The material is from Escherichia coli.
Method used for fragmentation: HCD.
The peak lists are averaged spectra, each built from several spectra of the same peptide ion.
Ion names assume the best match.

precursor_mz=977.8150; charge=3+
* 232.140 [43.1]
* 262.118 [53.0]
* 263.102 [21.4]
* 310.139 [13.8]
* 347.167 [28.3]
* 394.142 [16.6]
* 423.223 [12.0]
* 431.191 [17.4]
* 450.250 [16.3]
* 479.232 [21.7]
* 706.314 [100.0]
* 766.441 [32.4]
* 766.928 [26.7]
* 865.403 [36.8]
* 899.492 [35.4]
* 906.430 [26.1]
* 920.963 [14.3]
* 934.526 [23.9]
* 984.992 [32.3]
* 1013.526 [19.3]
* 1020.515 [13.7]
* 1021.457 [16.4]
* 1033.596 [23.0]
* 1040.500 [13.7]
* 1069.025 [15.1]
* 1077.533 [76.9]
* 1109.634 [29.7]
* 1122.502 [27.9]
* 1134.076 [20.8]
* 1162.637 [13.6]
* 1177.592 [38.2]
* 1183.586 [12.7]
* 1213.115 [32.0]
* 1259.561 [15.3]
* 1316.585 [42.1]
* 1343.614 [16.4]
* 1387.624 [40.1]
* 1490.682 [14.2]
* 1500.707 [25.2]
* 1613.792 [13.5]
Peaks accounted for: [(232.140, "y2+"), (263.102, "b2+"), (347.167, "y3+"), (394.142, "b3+"), (431.191, "internal-N[+0.9840]MLA"), (706.314, "y6+"), (906.430, "y8+"), (920.963, "y18++"), (984.992, "y20++"), (1021.457, "y9+"), (1040.500, "y21-NH3++"), (1069.025, "y22-NH3++"), (1077.533, "y22++"), (1122.502, "y10+"), (1134.076, "y23++"), (1177.592, "y24++"), (1213.115, "y25++"), (1259.561, "y11+"), (1316.585, "y12+"), (1387.624, "y13+"), (1500.707, "y14+"), (1613.792, "y15+")]
Candidate sequences:
- FN[+0.9840]MLASIGQGAGGLLLAGHTDTVPFDDGR | 99%
PTMs: deamidation on N2
Matched intensity: 62%
Backbone bonds with an ion: 19 of 28
Species: Escherichia coli
Residues the ladder does not order: F1-N2, G8-Q9, G10-A11, G12-L14, T22-V23, P24-D26, G28-R29